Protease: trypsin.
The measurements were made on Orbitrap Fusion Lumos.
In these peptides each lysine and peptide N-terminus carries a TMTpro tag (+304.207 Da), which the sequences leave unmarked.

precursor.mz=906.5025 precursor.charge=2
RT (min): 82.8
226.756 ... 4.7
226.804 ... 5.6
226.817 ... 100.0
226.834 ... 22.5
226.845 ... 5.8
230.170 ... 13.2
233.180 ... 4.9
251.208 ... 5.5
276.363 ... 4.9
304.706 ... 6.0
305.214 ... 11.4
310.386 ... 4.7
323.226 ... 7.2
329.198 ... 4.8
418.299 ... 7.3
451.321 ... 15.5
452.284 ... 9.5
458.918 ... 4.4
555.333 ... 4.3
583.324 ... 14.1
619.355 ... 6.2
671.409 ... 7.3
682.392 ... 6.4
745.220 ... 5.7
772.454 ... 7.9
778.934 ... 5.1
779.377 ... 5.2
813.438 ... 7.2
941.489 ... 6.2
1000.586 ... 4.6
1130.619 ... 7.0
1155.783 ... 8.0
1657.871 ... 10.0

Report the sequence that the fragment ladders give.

Precursor m/z = 906.5025, charge = 2+, neutral mass = 1810.990 Da.

Series: y; read from: C-terminus; start: water plus a proton (19.018):
y1 451.321: +432.303 = K(+304.21)
y3 671.409: +220.088 = a gap (could be G + Y, in either order)
y4 772.454: +101.045 = T
y? 1130.619: +358.165 = a gap of unknown composition
The last y ion falls 681.38 short of MH+, which corresponds to a gap of unknown composition

From a start of one proton (1.007), the b ions read from the N-terminal end:
b1 452.284: +451.277 = F with the terminal +304.21
b2 583.324: +131.040 = M
b3 682.392: +99.068 = V
b4 813.438: +131.046 = M
b5 941.489: +128.051 = Q

Joining the ladders at b 941.489 and y 772.454: 99.06 = V

Result: FMVMQVT<220.088>K, incomplete where a mass is shown.

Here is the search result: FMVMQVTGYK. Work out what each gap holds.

Gap 220.088 -> GY (220.085)
Its calculated mass is 1810.997 Da, and the precursor gives 1810.990.

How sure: confident, 99%
What each peak is: 305.214 cleaved tag; 451.321 y1; 452.284 b1; 555.333 a2; 583.324 b2; 671.409 y3; 682.392 b3; 772.454 y4; 813.438 b4; 941.489 b5; 1130.619 y7